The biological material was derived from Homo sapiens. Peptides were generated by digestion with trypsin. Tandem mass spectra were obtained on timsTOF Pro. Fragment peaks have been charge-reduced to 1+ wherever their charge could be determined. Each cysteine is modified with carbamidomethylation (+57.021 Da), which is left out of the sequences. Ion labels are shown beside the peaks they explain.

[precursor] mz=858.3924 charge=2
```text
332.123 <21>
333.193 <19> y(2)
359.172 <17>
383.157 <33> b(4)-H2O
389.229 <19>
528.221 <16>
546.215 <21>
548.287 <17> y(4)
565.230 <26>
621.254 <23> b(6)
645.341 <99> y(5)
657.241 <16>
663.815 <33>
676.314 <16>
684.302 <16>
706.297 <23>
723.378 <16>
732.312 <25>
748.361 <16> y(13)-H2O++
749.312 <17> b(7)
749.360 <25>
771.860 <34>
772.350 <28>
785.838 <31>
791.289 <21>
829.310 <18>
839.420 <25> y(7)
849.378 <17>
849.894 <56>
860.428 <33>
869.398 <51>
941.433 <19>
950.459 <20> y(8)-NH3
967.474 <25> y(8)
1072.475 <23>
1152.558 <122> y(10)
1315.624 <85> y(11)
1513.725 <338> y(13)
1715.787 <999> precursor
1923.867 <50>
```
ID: SDPTYGQQGHPNTWK
How sure: near certain, 99%
Modifications: none
Molecular formula: C75H106N22O25
Monoisotopic mass: 1714.7699 Da
Intensity explained: 73%
From protein: Lipoma-preferred partner (LPP, Q93052)
Protein positions: 313-327
Organism: Homo sapiens
Neutral mass: 1714.770 Da
Order not shown by the fragments: S1-D2, P3-T4, G9-H10, N12-T13, W14-K15